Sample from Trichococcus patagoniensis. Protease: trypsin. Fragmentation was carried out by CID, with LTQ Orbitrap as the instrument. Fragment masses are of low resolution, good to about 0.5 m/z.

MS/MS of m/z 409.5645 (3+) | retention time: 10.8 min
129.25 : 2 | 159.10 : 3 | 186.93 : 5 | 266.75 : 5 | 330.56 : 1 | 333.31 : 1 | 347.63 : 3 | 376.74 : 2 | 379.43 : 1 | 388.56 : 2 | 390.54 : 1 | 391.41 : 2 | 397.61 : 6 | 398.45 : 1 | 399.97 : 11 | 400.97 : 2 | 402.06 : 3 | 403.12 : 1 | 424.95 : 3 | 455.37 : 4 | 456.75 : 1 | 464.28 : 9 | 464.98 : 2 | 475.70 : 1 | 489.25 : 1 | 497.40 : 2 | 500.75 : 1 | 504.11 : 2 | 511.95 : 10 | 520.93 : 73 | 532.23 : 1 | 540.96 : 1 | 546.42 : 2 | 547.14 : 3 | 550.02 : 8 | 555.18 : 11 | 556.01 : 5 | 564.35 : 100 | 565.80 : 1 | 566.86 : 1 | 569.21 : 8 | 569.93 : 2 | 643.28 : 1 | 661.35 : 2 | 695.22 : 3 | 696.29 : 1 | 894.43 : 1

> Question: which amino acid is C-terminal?
Lysine (K).

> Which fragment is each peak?
399.97 y7^2 | 464.28 y8^2 +E | 520.93 y9^2 +L | 347.63 y9^3 | 564.35 y10^2 +S | 376.74 y10^3 | 186.93 b2 +VS | 695.22 b6 | 455.37 y8-H2O^2 | 511.95 y9-H2O^2 | 555.18 y10-H2O^2 | 159.10 a2 | 696.29 b6 iso1

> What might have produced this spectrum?
VSLEHEAKVSK
Reliability: 99%

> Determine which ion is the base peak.
It is y10^2 at m/z 564.35: the last 10 residues (SLEHEAKVSK), charge 2+.

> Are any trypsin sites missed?
After K8; 1 in total.

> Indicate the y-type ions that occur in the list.
y7, y8, y9 and y10.